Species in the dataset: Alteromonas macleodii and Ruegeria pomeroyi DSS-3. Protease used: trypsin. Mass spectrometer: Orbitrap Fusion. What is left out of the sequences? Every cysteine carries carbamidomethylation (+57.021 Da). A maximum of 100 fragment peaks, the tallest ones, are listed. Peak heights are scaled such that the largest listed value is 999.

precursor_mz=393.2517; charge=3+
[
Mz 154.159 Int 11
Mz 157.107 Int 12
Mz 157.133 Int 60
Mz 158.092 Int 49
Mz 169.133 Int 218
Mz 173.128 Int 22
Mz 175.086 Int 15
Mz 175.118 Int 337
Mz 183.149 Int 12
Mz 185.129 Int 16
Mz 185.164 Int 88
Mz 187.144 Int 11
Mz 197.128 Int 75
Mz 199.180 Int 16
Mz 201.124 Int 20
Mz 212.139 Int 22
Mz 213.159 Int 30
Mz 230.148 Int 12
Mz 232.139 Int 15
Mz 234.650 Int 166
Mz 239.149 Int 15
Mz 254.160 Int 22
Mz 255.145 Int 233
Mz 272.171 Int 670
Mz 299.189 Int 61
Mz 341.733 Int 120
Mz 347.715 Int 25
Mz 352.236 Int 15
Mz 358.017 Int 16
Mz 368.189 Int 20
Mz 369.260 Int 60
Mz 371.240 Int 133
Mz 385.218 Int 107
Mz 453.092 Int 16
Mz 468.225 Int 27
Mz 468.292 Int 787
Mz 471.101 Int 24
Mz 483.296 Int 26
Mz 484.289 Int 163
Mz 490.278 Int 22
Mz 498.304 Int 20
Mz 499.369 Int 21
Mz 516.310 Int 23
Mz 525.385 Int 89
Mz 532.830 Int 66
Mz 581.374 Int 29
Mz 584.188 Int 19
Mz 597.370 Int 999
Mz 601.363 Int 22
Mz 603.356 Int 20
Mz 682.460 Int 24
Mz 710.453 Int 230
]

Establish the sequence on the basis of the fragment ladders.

The precursor ion (m/z 393.2517, charge 3+) has a neutral mass of 1176.733 Da.

y-ion ladder, read starting at the C-terminus, from H2O plus a proton (19.018):
y1 175.118: +156.100 = R
y2 272.171: +97.053 = P
y3 371.240: +99.069 = V
y4 468.292: +97.052 = P
y5 581.374: +113.082 = L/I
Last y -> MH+ (whole peptide): 596.37 = residues not identified by this step

b series, read from the N-terminus, beginning at a proton (1.007):
b2 213.159: +212.152 = possibly L/I + V (order not shown)
b3 369.260: +156.101 = R
b5 597.370: +228.110 = possibly D + L/I, or E + V, or M + P (order not shown)
b6 710.453: +113.083 = L/I

So far the sequence reads [gap 212.152]R[gap 228.110]LPVPR, with masses in place of the unread parts. Leu and Ile weigh the same, so both are written L.

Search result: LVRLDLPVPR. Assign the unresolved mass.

- LV: calculated 212.152, observed 212.152
- LD: calculated 228.111, observed 228.110
Its calculated mass is 1176.734 Da, and the precursor gives 1176.733.

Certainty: 0.99
What each peak is:
175.118 → y1
272.171 → y2
371.240 → y3
468.292 → y4
234.650 → y4^2
581.374 → y5
483.296 → y8^2
532.830 → y9^2
213.159 → b2
369.260 → b3
597.370 → b5
299.189 → b5^2
710.453 → b6
157.107 → y1-H2O
158.092 → y1-NH3
254.160 → y2-H2O
255.145 → y2-NH3
352.236 → b3-NH3
185.164 → a2
682.460 → a6
169.133 → int(PV-CO)
197.128 → int(PV)
385.218 → int(RLD)
484.289 → int(VRLD)
498.304 → int(RLDL)